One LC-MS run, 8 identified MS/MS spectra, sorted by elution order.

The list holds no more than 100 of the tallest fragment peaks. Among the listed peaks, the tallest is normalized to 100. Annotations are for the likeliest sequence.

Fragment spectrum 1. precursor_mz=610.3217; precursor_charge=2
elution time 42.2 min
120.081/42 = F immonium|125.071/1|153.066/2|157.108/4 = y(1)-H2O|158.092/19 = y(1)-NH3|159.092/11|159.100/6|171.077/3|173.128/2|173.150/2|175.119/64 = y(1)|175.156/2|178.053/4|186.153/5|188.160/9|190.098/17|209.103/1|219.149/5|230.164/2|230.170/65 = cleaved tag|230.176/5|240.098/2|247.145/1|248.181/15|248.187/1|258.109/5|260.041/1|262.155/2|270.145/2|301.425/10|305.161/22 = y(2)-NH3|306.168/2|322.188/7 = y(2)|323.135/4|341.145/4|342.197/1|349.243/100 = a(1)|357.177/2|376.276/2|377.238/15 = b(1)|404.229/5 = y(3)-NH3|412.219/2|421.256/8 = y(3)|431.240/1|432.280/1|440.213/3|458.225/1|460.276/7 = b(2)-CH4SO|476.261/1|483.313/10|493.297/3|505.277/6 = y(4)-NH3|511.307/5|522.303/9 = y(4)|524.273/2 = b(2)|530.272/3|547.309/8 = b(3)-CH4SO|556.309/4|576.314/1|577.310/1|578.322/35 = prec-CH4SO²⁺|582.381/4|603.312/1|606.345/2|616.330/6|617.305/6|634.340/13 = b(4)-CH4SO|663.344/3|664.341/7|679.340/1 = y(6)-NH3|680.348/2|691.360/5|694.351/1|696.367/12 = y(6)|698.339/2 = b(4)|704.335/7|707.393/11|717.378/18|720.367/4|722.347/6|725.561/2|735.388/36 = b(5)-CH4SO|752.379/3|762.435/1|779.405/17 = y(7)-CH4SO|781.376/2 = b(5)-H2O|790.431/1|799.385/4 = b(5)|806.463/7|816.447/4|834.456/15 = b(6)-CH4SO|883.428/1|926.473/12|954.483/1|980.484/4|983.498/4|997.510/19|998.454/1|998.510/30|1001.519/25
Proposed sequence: [TMT6plex]-FM[Oxidation]SSTVFR
Confidence: confident
Formula: C52[13C]4H87N12[15N]O15S | Observed mass: 1218.629 Da | Order not fixed by the main ion series: none

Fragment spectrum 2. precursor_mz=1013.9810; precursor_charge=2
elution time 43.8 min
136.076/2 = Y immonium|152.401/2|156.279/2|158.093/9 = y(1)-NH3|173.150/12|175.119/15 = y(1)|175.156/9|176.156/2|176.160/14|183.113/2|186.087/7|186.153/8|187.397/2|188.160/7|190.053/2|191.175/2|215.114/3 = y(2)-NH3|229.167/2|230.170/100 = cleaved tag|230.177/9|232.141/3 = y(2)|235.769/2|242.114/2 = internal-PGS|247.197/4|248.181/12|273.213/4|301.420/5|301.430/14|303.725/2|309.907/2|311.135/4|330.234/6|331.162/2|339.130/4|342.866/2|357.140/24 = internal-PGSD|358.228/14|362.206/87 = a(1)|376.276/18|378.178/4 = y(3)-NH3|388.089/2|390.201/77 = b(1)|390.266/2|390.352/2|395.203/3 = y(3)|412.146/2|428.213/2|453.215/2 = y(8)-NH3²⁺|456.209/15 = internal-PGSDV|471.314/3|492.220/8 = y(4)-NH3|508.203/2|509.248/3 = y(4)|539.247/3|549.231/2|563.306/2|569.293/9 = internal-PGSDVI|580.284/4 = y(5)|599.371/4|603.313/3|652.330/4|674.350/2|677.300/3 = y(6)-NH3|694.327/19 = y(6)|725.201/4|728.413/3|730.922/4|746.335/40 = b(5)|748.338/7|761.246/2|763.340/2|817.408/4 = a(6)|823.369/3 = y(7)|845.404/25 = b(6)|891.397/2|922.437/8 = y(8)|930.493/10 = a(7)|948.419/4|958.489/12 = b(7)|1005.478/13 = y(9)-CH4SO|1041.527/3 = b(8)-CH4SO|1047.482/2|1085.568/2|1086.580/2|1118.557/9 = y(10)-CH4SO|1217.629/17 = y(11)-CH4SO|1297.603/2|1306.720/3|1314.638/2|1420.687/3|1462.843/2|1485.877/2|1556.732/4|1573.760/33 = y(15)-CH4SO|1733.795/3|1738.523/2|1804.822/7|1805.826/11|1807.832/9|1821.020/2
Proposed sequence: [TMT6plex]-C[Carbamidomethyl]PGSDVIM[Oxidation]VENANYGR
Confidence: confident
Formula: C81[13C]4H136N23[15N]O29S2 | Observed mass: 2025.947 Da | Order not fixed by the main ion series: P2-D5

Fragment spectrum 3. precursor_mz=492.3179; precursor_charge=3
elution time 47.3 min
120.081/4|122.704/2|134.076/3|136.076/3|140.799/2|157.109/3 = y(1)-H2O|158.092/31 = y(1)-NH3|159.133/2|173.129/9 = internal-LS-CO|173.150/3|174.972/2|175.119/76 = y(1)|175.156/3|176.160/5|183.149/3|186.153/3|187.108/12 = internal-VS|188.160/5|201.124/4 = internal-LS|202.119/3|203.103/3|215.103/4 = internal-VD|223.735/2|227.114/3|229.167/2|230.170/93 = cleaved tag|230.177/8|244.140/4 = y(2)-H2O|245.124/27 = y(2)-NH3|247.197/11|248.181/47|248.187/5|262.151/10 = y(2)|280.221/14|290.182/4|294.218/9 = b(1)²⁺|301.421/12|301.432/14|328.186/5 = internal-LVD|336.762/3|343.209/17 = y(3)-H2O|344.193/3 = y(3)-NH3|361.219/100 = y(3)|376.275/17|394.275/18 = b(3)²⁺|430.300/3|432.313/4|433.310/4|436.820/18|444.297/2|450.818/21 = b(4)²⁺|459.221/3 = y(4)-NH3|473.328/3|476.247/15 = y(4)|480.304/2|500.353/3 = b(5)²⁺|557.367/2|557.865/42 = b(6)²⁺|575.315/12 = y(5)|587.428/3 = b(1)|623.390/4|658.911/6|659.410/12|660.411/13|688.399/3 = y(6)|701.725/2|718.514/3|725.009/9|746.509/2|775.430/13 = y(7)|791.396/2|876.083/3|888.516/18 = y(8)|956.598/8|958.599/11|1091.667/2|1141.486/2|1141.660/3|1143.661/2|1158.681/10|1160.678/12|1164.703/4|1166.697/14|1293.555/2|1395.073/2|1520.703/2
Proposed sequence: [TMT6plex]-K[TMT6plex]LSLVDVSR
Confidence: confident
Formula: C60[13C]8H121N15[15N]2O18 | Observed mass: 1473.932 Da | Order not fixed by the main ion series: none

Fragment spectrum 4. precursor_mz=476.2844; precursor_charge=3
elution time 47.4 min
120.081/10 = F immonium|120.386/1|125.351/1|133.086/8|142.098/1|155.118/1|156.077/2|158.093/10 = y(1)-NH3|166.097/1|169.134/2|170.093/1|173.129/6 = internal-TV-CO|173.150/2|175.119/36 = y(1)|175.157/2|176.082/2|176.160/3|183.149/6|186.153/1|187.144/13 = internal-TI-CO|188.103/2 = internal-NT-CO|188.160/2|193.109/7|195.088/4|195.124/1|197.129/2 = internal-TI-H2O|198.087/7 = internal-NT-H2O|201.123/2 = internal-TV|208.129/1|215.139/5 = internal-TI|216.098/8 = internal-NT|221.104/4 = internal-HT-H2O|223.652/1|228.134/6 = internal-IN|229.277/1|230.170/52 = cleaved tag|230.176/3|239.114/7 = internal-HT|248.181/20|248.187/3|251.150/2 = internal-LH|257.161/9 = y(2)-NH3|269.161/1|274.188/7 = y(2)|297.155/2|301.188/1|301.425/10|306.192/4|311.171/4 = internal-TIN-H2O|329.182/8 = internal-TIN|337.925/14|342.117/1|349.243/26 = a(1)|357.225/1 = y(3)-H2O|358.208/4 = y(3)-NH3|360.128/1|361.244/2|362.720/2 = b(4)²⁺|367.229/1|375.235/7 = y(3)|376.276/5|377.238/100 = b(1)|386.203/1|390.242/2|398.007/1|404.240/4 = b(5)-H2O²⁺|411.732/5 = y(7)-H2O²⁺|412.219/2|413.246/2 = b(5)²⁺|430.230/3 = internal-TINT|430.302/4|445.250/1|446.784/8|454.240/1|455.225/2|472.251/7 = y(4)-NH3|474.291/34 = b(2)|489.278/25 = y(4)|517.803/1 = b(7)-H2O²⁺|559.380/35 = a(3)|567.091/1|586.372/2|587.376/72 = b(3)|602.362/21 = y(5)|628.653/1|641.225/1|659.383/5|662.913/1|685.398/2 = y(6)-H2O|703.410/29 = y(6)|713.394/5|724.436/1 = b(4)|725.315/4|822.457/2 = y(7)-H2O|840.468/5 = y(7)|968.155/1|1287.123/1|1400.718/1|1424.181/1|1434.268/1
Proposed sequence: [TMT6plex]-FPLHTINTVR
Confidence: confident
Formula: C63[13C]4H108N17[15N]O16 | Observed mass: 1425.831 Da | Order not fixed by the main ion series: none

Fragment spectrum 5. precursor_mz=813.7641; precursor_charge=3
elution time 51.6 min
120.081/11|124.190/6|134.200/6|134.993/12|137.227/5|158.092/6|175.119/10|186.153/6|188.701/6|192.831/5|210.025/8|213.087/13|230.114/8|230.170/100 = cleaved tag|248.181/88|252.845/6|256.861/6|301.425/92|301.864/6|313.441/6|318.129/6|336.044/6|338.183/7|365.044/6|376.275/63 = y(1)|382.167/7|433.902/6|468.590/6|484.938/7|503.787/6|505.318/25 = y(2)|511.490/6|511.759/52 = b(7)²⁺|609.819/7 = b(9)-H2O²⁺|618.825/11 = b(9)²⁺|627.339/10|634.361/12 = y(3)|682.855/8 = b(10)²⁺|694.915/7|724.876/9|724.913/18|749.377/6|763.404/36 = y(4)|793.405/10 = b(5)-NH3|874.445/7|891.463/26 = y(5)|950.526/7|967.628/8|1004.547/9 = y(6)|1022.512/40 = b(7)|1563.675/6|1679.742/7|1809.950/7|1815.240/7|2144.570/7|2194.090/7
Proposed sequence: [TMT6plex]-RSYSSPDITQALQEEEK[TMT6plex]
Confidence: confident
Formula: C99[13C]8H173N25[15N]2O37 | Observed mass: 2438.270 Da | Order not fixed by the main ion series: R1-D7, I8-T9

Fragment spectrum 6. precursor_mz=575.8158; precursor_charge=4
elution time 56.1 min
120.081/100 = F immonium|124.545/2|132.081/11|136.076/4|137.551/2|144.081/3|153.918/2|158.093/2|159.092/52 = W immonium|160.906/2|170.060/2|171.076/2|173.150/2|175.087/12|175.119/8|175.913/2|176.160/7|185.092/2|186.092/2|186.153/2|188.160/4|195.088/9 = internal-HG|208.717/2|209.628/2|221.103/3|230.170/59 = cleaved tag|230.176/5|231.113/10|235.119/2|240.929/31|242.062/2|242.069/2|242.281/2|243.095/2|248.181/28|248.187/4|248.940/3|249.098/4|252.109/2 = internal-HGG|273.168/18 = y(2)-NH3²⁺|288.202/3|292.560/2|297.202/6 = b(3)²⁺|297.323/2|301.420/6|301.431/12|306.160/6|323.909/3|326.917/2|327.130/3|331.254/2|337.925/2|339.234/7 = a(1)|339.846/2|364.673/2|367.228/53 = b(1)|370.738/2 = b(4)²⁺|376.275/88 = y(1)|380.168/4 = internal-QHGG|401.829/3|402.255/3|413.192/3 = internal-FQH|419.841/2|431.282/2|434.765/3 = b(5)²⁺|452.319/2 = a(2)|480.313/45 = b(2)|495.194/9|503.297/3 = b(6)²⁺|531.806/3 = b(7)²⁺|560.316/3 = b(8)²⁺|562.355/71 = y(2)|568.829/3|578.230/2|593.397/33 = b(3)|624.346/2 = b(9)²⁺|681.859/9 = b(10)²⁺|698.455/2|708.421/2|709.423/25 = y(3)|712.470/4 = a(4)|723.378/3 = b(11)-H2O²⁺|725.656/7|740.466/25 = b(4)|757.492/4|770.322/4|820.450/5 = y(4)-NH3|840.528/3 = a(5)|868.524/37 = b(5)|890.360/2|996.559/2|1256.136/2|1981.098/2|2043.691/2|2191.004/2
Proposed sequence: [TMT6plex]-HILFQHGGQDTQFWK[TMT6plex]
Confidence: confident
Formula: C102[13C]8H160N26[15N]2O26 | Observed mass: 2299.234 Da | Order not fixed by the main ion series: T11-Q12

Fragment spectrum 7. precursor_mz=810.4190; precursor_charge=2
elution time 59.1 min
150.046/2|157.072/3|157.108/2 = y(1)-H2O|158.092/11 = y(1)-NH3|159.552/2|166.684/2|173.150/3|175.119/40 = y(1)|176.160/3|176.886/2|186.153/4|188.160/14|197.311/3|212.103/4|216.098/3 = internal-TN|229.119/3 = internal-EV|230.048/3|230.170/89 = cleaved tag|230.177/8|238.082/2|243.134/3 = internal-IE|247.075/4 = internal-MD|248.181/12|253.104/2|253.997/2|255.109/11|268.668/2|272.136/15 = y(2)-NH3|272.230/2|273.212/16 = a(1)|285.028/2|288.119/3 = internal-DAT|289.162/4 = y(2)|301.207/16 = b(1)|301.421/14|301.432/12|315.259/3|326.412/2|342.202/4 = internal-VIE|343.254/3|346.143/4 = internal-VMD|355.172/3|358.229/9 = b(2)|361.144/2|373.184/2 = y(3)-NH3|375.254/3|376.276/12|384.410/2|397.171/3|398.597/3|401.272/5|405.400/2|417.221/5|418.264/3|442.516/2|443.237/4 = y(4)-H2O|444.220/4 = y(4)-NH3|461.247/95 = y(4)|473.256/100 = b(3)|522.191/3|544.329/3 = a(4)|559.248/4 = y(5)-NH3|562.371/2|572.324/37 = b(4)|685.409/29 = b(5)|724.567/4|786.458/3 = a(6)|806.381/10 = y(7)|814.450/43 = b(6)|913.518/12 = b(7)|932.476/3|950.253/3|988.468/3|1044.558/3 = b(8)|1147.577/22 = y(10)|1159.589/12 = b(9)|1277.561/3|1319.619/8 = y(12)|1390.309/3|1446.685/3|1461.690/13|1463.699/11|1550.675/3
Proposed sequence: [TMT6plex]-AGDVIEVMDATNR
Confidence: confident
Formula: C64[13C]4H115N18[15N]O24S | Observed mass: 1618.823 Da | Order not fixed by the main ion series: A10-T11

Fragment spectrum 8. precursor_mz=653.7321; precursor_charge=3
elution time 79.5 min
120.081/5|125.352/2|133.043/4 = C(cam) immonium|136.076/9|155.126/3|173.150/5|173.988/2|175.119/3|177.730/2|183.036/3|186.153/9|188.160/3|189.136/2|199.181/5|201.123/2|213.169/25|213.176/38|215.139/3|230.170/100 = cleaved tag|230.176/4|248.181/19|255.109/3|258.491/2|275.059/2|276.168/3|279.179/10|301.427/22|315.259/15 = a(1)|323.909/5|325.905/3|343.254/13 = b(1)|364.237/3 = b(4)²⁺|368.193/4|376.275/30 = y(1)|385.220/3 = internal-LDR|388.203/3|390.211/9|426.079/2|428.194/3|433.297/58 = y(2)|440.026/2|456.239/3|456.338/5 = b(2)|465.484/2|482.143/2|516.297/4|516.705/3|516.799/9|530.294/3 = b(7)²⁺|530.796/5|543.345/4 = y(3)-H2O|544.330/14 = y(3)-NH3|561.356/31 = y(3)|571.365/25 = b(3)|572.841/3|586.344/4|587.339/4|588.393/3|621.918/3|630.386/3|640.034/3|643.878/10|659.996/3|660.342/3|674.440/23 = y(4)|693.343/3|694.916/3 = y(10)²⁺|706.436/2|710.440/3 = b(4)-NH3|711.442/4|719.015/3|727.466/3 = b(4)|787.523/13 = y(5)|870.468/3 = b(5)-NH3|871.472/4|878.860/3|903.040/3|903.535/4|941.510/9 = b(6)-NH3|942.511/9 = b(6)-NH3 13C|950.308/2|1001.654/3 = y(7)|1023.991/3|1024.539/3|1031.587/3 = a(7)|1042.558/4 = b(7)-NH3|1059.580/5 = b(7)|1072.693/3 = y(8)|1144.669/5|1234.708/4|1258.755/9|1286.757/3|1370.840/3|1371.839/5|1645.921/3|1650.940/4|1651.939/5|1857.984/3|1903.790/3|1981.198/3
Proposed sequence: [TMT6plex]-ILDRC[Carbamidomethyl]ATILLQGK[TMT6plex]
Confidence: confident
Formula: C81[13C]8H157N21[15N]2O23S | Observed mass: 1958.174 Da | Order not fixed by the main ion series: none

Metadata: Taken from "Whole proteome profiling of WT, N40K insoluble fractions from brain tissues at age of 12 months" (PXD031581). Sample source (organism): Mus musculus. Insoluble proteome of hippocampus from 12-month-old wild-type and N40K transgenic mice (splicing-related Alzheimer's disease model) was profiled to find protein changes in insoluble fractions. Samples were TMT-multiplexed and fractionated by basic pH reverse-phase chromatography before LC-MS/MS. The proteins had been digested by trypsin. Fragmentation by HCD; spectra measured on Q Exactive HF.